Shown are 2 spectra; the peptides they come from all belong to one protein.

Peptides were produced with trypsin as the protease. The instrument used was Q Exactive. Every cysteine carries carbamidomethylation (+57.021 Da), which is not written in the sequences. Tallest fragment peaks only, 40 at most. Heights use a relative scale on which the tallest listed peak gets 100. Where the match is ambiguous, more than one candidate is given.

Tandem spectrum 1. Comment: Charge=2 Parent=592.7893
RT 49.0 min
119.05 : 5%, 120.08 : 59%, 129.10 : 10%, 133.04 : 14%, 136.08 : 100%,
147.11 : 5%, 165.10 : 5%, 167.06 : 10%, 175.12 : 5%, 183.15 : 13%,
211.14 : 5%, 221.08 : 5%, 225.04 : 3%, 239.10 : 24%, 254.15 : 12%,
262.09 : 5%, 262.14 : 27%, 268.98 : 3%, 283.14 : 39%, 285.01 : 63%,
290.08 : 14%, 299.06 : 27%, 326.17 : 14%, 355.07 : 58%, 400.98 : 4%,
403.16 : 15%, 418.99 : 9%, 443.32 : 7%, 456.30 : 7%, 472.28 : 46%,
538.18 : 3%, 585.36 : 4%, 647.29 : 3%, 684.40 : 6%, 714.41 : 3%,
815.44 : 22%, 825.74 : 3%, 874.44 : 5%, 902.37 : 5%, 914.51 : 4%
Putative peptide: YFCELPIDK [99%]
Ion assignments:
119.05 : 5% [n/a], 120.08 : 59% [immonium F], 129.10 : 10% [y1-H2O], 133.04 : 14% [immonium C(cam)], 136.08 : 100% [immonium Y],
147.11 : 5% [y1], 165.10 : 5% [n/a], 167.06 : 10% [n/a], 175.12 : 5% [n/a], 183.15 : 13% [int(LP-CO)],
211.14 : 5% [int(LP)], 221.08 : 5% [n/a], 225.04 : 3% [n/a], 239.10 : 24% [n/a], 254.15 : 12% [n/a],
262.09 : 5% [int(CE-CO)], 262.14 : 27% [y2], 268.98 : 3% [n/a], 283.14 : 39% [a2], 285.01 : 63% [n/a],
290.08 : 14% [int(CE)], 299.06 : 27% [n/a], 326.17 : 14% [int(PID)], 355.07 : 58% [n/a], 400.98 : 4% [n/a],
403.16 : 15% [int(CEL)], 418.99 : 9% [n/a], 443.32 : 7% [n/a], 456.30 : 7% [n/a], 472.28 : 46% [y4],
538.18 : 3% [n/a], 585.36 : 4% [y5], 647.29 : 3% [n/a], 684.40 : 6% [n/a], 714.41 : 3% [y6],
815.44 : 22% [n/a], 825.74 : 3% [n/a], 874.44 : 5% [y7], 902.37 : 5% [n/a], 914.51 : 4% [n/a]

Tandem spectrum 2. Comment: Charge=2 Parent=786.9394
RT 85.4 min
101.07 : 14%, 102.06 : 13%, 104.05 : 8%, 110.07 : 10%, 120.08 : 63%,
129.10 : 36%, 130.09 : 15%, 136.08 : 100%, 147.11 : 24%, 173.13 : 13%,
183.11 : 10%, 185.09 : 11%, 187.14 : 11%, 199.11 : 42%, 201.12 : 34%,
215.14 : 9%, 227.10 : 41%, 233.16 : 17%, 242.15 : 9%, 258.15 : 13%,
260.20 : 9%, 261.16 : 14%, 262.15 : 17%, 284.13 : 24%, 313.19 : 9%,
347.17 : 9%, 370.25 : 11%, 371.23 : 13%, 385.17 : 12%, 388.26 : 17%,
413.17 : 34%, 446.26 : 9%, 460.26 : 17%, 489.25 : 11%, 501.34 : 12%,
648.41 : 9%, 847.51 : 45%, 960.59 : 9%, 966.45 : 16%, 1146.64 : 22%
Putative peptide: LSPEGEIGAAFIQLK [99%]
Ion assignments:
101.07 : 14% [immonium Q], 102.06 : 13% [immonium E], 104.05 : 8% [n/a], 110.07 : 10% [n/a], 120.08 : 63% [immonium F],
129.10 : 36% [y1-H2O], 130.09 : 15% [y1-NH3], 136.08 : 100% [n/a], 147.11 : 24% [y1], 173.13 : 13% [a2],
183.11 : 10% [b2-H2O], 185.09 : 11% [n/a], 187.14 : 11% [n/a], 199.11 : 42% [n/a], 201.12 : 34% [b2],
215.14 : 9% [n/a], 227.10 : 41% [n/a], 233.16 : 17% [n/a], 242.15 : 9% [int(IGA)], 258.15 : 13% [n/a],
260.20 : 9% [y2], 261.16 : 14% [n/a], 262.15 : 17% [n/a], 284.13 : 24% [int(PEG)], 313.19 : 9% [int(IGAA)],
347.17 : 9% [int(GAAF)], 370.25 : 11% [y3-H2O], 371.23 : 13% [y3-NH3], 385.17 : 12% [n/a], 388.26 : 17% [y3],
413.17 : 34% [int(PEGE)], 446.26 : 9% [n/a], 460.26 : 17% [int(AFIQ)], 489.25 : 11% [n/a], 501.34 : 12% [y4],
648.41 : 9% [y5], 847.51 : 45% [y8], 960.59 : 9% [y9], 966.45 : 16% [n/a], 1146.64 : 22% [n/a]

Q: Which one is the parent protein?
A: Uncharacterized protein (HMPREF9195_01478, A0AA87NQQ0, Treponema medium).

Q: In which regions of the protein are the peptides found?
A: YFCELPIDK (213-221), LSPEGEIGAAFIQLK (455-469).

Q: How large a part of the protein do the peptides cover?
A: Covered residues: 24/567 (4%).